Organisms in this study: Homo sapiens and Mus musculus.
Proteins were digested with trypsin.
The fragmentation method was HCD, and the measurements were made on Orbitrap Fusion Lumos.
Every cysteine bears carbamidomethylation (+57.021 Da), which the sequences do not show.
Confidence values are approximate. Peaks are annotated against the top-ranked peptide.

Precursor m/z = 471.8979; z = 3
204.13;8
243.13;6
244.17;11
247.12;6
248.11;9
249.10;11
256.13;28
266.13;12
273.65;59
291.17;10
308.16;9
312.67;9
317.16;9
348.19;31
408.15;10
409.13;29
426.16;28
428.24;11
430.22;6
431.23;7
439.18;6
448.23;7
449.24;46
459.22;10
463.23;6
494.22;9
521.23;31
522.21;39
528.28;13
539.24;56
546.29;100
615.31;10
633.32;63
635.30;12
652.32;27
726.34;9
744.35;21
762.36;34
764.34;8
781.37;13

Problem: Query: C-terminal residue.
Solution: K, lysine.

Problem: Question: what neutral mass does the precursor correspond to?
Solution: In daltons, 1412.672, from (m/z − 1.00728) × 3.

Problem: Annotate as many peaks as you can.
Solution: 204.13 (y2 +GK), 291.17 (y3 +S), 348.19 (y4 +G), 449.24 (y5 +T), 546.29 (y6 +P), 273.65 (y6^2), 633.32 (y7 +S), 317.16 (y7^2), 762.36 (y8 +E), 266.13 (b2 +QH), 426.16 (b3 +C), 539.24 (b4 +L), 652.32 (b5 +L), 781.37 (b6 +E), 431.23 (y5-H2O), 528.28 (y6-H2O), 615.31 (y7-H2O), 308.16 (y7-H2O^2), 744.35 (y8-H2O), 248.11 (b2-H2O), 249.10 (b2-NH3), 408.15 (b3-H2O), 409.13 (b3-NH3), 521.23 (b4-H2O), 522.21 (b4-NH3), 635.30 (b5-NH3), 764.34 (b6-NH3), 243.13 (int. LE)

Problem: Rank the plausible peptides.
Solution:
1. QHCLLESPTGSGK (prob. 0.99)

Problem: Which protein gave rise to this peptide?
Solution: Fanconi anemia group J protein (BRIP1, Q9BX63, Homo sapiens), residues 40 to 52 (shared; other genes: 1).

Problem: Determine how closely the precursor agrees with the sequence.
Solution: Theoretical m/z 471.8979; mass error 0.0 ppm.